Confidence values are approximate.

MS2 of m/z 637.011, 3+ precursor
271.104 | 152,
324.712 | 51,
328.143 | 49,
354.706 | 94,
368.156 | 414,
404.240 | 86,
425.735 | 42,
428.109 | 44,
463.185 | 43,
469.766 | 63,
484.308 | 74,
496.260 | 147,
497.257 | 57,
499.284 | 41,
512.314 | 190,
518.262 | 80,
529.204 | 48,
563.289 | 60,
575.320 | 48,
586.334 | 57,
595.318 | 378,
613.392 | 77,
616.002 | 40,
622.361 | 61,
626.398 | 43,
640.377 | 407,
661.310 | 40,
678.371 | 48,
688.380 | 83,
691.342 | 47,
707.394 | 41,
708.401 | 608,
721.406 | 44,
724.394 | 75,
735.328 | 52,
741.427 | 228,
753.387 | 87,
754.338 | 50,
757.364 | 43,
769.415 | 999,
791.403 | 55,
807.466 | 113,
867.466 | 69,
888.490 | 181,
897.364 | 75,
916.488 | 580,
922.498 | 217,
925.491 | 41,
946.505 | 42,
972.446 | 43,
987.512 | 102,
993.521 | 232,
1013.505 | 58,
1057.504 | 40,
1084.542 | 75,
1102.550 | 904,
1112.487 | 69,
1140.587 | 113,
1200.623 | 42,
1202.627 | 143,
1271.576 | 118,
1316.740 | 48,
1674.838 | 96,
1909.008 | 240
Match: RLLEQEFADVIVKPHD
Reliability: 99%
Elemental formula: C86H137N23O26
Explained intensity: 73%
Backbone bonds with an ion: 12 of 15
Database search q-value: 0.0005
Protein's organism: Homo sapiens
Cleavage: one end was not made by the enzyme
Peak annotations: y2 at 271.104, y3 at 368.156, y4 at 496.260, y5 at 595.318, y6 at 708.401, y6^2+ at 354.706, y7 at 807.466, y7^2+ at 404.240, y8 at 922.498, y9 at 993.521, y10 at 1140.587, b4 at 512.314, b5 at 640.377, b6 at 769.415, b7 at 916.488, b8 at 987.512, b9 at 1102.550, b12^2+ at 707.394, b15^2+ at 888.490, b5-18 at 622.361, b9-18 at 1084.542, a6 at 741.427, p at 1909.008

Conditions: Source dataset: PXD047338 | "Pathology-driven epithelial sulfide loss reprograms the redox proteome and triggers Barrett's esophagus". This sample is of Homo sapiens origin. Sample details: material: esophageal biopsy. Enzyme used for proteolysis: trypsin. Instrument: timsTOF Pro 2.